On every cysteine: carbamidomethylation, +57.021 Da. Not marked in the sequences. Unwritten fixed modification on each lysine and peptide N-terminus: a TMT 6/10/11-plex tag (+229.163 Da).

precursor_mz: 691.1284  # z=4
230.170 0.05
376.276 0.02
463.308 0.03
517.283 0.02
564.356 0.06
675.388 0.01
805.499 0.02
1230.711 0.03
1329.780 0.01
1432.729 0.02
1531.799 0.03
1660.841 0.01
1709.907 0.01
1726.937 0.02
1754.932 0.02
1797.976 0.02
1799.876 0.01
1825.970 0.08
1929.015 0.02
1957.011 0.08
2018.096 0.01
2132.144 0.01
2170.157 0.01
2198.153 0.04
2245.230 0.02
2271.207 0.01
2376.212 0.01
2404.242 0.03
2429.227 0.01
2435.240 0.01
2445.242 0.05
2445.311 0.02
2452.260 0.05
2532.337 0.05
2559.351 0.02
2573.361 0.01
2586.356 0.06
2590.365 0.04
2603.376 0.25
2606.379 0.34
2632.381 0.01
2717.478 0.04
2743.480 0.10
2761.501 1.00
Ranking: none found
Observed mass: 2760.484 Da

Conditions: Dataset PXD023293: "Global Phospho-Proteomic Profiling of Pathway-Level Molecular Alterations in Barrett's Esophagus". Source organism: Homo sapiens. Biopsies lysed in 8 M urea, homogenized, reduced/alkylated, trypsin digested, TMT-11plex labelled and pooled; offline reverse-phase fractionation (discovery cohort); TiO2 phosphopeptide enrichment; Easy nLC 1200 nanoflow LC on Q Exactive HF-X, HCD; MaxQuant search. Conditions of this sample: material: esophageal biopsy; multiplexed: Barrett's esophagus, paired adjacent normal and non-Barrett's control biopsies. Cleaved with trypsin. MS used: Q Exactive HF-X. Fragment m/z values are singly charged equivalents where a charge could be assigned, and as recorded otherwise.